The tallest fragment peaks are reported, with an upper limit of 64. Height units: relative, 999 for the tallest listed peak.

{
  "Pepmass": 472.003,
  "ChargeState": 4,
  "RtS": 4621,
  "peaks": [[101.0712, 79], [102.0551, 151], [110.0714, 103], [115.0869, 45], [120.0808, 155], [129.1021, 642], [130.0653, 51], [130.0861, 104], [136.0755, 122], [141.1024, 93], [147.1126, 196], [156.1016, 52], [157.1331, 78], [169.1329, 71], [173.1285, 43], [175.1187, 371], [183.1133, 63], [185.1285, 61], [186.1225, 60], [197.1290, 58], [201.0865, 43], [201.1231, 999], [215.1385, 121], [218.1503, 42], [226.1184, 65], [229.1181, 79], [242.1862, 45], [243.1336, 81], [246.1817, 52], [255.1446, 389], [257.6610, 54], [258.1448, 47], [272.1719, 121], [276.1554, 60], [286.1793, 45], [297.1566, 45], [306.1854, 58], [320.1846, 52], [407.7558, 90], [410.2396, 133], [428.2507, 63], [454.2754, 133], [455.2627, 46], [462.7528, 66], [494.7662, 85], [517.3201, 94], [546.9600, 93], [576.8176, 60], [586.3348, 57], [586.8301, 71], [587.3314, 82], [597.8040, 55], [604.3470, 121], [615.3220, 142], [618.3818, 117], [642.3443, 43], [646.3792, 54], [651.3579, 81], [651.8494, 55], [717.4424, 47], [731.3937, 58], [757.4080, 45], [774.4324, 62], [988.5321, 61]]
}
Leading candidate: DIEGKLPQTEQELKEK (confidence 0.90)
Formula: C81H137N21O30; Protein's organism: Homo sapiens; Residues the ladder does not order: D1-I2, E3-L6, P7-E10, E12-K14
Ion assignments: imm(Q) 101.0712; imm(E) 102.0551; y1-H2O 129.1021; y1-NH3 130.0861; y1 147.1126; a2 201.1231; b2 229.1181; y2-H2O 258.1448; y2 276.1554; internal-IEGK 428.2507; y10++ 615.3220; y5 646.3792; y6-NH3 757.4080; y6 774.4324

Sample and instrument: The sample analysed here came from Homo sapiens. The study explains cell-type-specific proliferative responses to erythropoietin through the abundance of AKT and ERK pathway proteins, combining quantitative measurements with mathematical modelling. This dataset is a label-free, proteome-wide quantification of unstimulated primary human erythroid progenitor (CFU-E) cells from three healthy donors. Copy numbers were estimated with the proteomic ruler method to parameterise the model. Conditions of this sample: strain: primary erythroid progenitor (CFU-E) cells; material: whole cell lysate; clinical group: healthy donor; treatment: unstimulated, growth factor deprived; method: label-free LC-MS/MS, Q Exactive. Proteins were cut into peptides with trypsin. The technique used to fragment the peptides was HCD.